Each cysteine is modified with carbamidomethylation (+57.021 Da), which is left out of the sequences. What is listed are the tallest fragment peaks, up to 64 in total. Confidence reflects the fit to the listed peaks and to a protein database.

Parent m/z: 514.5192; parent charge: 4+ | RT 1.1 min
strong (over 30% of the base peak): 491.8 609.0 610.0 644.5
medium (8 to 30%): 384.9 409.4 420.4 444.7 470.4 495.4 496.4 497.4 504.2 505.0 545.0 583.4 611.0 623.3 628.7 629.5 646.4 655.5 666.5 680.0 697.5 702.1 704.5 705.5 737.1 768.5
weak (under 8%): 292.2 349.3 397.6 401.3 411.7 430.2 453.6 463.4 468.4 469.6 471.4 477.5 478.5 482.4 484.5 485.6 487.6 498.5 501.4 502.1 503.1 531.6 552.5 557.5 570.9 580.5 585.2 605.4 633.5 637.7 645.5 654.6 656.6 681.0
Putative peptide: VAIDAINAAGAPHCFLSVTK (confidence 0.99)
Elemental formula: C91H147N25O27S
Theoretical neutral mass: 2054.0619 Da
Bonds covered: 8 of 19
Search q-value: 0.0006
Observed mass: 2054.048 Da
Order taken from the database: V1-A5, H13-K20
Matched peaks: 470.4 is b5 | 471.4 is b5 13C | 491.8 is y14 3+ | 496.4 is y8 2+ | 545.0 is y9 2+ | 580.5 is y10 2+ | 583.4 is b6 | 609.0 is y11 2+ | 644.5 is y12 2+ | 680.0 is y13 2+ | 697.5 is b7 | 737.1 is y14 2+ | 768.5 is b8

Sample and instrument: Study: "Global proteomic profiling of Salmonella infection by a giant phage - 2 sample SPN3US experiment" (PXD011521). Protein digestion was performed with trypsin. Spectra from LTQ Orbitrap Velos. Fragment masses are of low resolution, good to about 0.5 m/z.